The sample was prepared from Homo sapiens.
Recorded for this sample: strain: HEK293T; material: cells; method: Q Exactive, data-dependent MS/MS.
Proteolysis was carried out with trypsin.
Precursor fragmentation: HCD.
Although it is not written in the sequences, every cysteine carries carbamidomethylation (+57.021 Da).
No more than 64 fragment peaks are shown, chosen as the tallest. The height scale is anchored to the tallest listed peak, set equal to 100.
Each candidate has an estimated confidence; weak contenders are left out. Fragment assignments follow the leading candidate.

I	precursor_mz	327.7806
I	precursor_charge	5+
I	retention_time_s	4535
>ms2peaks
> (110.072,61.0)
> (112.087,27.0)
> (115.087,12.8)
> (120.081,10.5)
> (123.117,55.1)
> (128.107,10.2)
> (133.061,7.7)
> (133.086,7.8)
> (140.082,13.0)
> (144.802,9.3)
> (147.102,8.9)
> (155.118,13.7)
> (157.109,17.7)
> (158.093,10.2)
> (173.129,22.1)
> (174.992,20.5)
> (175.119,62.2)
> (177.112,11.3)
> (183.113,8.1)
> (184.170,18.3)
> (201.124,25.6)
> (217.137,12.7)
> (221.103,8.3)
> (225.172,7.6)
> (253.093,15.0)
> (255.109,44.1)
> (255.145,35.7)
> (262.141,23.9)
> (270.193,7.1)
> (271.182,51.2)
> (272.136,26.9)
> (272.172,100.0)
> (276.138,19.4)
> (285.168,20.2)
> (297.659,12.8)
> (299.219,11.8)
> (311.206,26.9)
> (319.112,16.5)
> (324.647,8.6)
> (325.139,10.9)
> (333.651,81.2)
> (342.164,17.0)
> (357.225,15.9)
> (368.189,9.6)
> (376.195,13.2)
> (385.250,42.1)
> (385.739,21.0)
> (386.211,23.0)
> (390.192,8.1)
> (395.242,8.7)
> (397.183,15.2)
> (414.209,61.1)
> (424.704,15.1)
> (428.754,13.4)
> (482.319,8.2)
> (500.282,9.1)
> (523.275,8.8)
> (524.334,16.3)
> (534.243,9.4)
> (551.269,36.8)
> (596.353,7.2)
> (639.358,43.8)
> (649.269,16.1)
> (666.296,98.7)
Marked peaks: y1 175.119; y2 272.172; y4²⁺ 271.182; y7²⁺ 428.754; b2 285.168; b3 414.209; b4 551.269; b4²⁺ 276.138; b5 666.296; b5²⁺ 333.651; b6²⁺ 390.192; y1-H2O 157.109; y1-NH3 158.093; y2-NH3 255.145; y4-NH3 524.334; y5-NH3 639.358; b3-NH3 397.183; b4-NH3 534.243; b5-NH3 649.269; b5-H2O²⁺ 324.647; b5-NH3²⁺ 325.139; b7-H2O²⁺ 424.704; a3 386.211; a4 523.275; internal-IS-CO 173.129; internal-IS-H2O 183.113; internal-IS 201.124; internal-HD 253.093; internal-RI 270.193; internal-DR 272.136; H immonium 110.072; R-NH3 immonium 112.087
Best match: RQEHDISLDRIPR (very strong)
Mods: none
Chemical formula: C68H115N25O22
Calculated mass: 1633.8649 Da
Bonds covered: 8 of 12
Protein: Symplekin (SYMPK, Q92797)
Location: 206-218
Residues whose order the peaks leave open: R1-Q2, S7-D9, R10-I11